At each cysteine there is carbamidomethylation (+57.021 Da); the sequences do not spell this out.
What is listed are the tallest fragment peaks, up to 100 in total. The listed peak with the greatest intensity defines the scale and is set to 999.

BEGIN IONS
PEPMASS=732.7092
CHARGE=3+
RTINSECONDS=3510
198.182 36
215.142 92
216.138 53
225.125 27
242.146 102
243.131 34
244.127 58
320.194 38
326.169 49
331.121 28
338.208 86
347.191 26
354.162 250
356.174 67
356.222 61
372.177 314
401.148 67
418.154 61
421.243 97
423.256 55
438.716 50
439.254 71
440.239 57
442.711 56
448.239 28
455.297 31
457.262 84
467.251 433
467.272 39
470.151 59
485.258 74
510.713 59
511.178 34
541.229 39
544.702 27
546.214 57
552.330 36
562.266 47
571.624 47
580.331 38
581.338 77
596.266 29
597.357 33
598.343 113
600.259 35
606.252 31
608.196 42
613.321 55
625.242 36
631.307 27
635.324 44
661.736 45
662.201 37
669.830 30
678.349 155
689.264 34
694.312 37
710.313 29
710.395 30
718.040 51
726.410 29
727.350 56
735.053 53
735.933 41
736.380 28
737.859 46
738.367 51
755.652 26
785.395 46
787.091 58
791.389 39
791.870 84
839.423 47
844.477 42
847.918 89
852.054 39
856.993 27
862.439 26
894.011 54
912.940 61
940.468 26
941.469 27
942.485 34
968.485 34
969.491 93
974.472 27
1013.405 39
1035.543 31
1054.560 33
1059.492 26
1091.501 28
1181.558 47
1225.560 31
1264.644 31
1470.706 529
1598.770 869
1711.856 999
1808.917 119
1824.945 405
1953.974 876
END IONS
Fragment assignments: 448.239: y4; 940.468: y8; 678.349: y12++; 1470.706: y13; 1598.770: y14; 1711.856: y15; 1824.945: y16; 1953.974: y17; 243.131: b2; 372.177: b3; 485.258: b4; 598.343: b5; 726.410: b6; 1035.543: y9-H2O; 669.830: y12-NH3++; 727.350: y13-NH3++; 791.389: y14-NH3++; 847.918: y15-NH3++; 968.485: y17-H2O++; 225.125: b2-H2O; 354.162: b3-H2O; 467.251: b4-H2O; 580.331: b5-H2O; 215.142: a2; 457.262: a4; 418.154: DSNT internal; 941.469: y8 M+1
Peptide call: ELEIIQDSNTLNSYKEATK
Assignment confidence: 90%
Error: +4.6 ppm
Share of listed intensity explained: 63%
Bond coverage: 8 of 18
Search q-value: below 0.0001
Organism: Flavobacterium johnsoniae
Precursor neutral mass: 2195.106 Da
Order taken from the database: E1-L2, S8-L11, N12-K15, E16-K19

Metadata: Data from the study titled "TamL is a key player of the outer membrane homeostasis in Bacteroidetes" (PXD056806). This one is from Flavobacterium johnsoniae. The sample: medium: CYE medium. Digest: trypsin. The instrument used was timsTOF Pro.